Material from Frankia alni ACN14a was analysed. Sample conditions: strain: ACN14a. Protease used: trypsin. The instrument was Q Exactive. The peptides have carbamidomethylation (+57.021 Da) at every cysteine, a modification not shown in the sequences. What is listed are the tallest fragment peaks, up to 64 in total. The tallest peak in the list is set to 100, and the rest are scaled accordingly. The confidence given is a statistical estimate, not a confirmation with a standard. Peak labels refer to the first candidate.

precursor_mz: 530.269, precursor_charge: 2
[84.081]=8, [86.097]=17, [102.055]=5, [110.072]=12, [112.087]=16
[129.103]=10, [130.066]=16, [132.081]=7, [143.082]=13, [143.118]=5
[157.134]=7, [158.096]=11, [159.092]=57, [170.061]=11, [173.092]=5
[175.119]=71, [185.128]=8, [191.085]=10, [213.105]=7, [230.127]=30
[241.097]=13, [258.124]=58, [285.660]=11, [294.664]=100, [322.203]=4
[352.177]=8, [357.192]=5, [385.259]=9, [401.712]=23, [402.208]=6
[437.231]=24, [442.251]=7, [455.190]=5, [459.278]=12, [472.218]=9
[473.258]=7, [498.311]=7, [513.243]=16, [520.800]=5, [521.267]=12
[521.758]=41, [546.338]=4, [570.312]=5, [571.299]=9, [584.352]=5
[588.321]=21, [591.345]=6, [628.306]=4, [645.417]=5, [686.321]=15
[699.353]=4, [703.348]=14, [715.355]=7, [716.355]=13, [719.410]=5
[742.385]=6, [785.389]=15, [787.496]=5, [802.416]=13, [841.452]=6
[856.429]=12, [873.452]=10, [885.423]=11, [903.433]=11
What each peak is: y5^2 294.66 | y1 175.12 | b2 258.12 | imm W 159.09 | prec-17^2 521.76 | a2 230.13 | y8^2 437.23 | y7^2 401.71 | y5 588.32 | imm R-17 112.09 | y6-17 686.32 | y7-17 785.39 | y6 703.35 | y7 802.42 | y4 459.28 | y8-17 856.43 | prec-18^2 521.27 | y5-18^2 285.66 | b8 885.42 | y8 873.45 | b4 472.22 | y5-17 571.30 | y6^2 352.18 | y4-17 442.25 | b3 357.19 | y5-18 570.31 | imm E 102.06
Proposed sequence: WAVDEGARR (almost certain)
Calculated mass: 1058.5257 Da; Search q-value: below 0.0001; From protein: Stress-inducible protein putative adenine nucleotide-binding domain (FRAAL4243, Q0RHY8); Location: 16-24; Taxon: Frankia alni; Stretches of unproven order: G6-R8